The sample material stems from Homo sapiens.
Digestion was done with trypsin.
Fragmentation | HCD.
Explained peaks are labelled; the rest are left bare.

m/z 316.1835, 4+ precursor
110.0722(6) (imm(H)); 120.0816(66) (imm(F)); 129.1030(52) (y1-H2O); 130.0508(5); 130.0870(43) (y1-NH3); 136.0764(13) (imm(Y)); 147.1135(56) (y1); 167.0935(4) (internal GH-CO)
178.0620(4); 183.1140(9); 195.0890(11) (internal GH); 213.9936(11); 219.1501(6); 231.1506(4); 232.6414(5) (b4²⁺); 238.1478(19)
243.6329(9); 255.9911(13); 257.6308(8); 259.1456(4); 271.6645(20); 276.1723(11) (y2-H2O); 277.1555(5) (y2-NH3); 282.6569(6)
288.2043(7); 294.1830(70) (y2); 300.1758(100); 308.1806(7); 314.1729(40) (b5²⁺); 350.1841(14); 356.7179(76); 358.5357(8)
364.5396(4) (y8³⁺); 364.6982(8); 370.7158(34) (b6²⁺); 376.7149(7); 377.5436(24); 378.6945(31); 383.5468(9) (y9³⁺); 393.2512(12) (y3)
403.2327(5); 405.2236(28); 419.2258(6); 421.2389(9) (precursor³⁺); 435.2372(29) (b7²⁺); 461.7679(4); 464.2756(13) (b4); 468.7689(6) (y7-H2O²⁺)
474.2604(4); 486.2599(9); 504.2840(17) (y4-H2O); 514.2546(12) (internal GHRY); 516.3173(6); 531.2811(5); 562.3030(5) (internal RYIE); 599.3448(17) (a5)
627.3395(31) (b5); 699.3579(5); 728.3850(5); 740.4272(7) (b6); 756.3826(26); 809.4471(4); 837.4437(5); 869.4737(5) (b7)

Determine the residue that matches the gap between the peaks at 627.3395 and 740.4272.
A gap of 113.0877 fits leucine or isoleucine (L/I), residue mass 113.0841.

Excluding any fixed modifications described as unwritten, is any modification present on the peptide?
No modification to report.

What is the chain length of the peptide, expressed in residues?
Peptide length = 10 residues.

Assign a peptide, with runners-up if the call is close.
IGHRYIEVFK (99%)

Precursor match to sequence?
The calculated m/z comes out at 316.1817, for an error of +5.5 ppm.

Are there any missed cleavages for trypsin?
Cleavage did not occur after R4; the total is 1.

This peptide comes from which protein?
Heterogeneous nuclear ribonucleoprotein F (HNRNPF, P52597), residues 176 to 185.

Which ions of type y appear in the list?
y1, y2, y3, y8 and y9.